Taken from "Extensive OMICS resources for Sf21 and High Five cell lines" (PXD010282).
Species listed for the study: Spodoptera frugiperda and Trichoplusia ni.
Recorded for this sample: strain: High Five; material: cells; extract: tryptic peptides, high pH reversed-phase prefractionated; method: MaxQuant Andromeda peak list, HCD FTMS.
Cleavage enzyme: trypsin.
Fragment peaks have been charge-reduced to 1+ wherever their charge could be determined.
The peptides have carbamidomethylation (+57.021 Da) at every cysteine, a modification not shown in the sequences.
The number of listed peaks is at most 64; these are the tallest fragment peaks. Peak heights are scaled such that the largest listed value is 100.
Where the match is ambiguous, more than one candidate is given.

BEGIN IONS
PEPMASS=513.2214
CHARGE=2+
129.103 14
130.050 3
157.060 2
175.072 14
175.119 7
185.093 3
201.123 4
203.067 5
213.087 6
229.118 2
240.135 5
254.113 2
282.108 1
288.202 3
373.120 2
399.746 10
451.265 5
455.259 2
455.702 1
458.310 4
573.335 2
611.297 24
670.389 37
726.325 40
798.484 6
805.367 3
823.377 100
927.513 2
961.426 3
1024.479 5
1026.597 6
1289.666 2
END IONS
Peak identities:
y(1): 175.119
y(2): 288.202
y(3): 451.265
y(4): 611.297
y(5): 726.325
y(6): 823.377
y(7)++: 455.702
b(2): 203.067
y(6)-H2O: 805.367
b(3)-H2O: 282.108
a(2): 175.072
int SP: 185.093
int PD: 213.087
int PDC: 373.120
Possible identities:
  DSPDCYLR | 0.99
Chemical formula: C42H64N12O16S; Calculated mass: 1024.4284 Da; Matched intensity: 66%; Bond coverage: 7 of 7; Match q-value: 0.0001; Taxon: Trichoplusia ni